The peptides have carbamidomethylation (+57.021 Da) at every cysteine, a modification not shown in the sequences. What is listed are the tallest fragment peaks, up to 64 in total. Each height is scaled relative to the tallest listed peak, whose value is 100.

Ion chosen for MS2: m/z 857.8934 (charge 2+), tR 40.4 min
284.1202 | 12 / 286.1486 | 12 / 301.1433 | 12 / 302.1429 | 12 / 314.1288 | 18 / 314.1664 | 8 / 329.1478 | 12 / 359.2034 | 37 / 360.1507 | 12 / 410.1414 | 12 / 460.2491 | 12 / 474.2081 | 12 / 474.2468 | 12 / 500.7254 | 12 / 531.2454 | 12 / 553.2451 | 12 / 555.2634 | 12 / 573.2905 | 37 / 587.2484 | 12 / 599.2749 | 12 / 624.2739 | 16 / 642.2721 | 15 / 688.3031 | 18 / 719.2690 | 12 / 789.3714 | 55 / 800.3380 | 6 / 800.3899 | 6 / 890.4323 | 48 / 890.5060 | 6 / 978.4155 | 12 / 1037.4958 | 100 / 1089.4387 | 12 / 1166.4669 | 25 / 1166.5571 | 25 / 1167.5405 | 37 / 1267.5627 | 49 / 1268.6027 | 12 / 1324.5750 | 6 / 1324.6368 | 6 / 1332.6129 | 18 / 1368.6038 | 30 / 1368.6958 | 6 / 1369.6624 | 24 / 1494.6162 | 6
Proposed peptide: SGTTTTEFTTDVDSPR, 0.90
Mods: none | Calculated monoisotopic mass: 1713.7693 Da | Matched intensity: 45% | Bonds covered: 7 of 15 | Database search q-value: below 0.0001 | Neutral mass: 1713.772 Da | Residues whose order the peaks leave open: S1-T4, T6-E7, T10-D11, V12-D13, S14-R16
Fragment ions:
- b4-H2O, 329.15
- y3, 359.20
- b6-H2O, 531.25
- y5, 573.29
- y7, 789.37
- y8, 890.43
- y9, 1037.50
- y11, 1267.56
- y12, 1368.60

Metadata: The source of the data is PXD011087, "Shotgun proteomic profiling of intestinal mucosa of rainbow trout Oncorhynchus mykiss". The origin of the sample is Oncorhynchus mykiss. The sample: material: posterior intestinal mucosa; treatment: mock exposure (sterile tryptic soya broth); time: 3 days post exposure; extract: FASP tryptic digest. Digestion protease: trypsin. The instrument was TripleTOF 5600.